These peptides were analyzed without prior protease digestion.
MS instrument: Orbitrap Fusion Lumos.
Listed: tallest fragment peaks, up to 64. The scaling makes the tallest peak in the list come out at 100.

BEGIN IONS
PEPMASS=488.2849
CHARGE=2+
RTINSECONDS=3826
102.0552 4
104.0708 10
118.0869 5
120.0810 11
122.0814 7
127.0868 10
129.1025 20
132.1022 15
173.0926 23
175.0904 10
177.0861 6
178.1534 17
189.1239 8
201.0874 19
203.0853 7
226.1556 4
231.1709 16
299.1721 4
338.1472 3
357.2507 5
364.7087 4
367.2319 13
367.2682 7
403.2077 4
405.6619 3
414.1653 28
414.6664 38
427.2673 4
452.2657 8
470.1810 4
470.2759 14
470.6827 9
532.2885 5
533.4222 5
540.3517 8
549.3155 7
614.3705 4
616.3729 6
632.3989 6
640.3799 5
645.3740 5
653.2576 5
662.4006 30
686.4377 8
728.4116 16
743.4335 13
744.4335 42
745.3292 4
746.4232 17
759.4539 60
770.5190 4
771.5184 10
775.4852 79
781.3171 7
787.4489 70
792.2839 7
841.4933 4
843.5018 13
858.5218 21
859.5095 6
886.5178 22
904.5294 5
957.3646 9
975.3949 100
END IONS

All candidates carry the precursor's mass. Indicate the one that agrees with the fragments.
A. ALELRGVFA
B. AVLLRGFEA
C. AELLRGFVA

Option C. The b and y ions that match come to 5 for A, 2 for B and 9 for C.

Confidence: secure, 99%
Annotated peaks:
189.1239: y2
549.3155: y5
662.4006: y6
775.4852: y7
904.5294: y8
201.0874: b2
640.3799: b6
787.4489: b7
886.5178: b8
532.2885: y5-17
645.3740: y6-17
173.0926: a2
759.4539: a7
858.5218: a8
102.0552: immonium E
120.0810: immonium F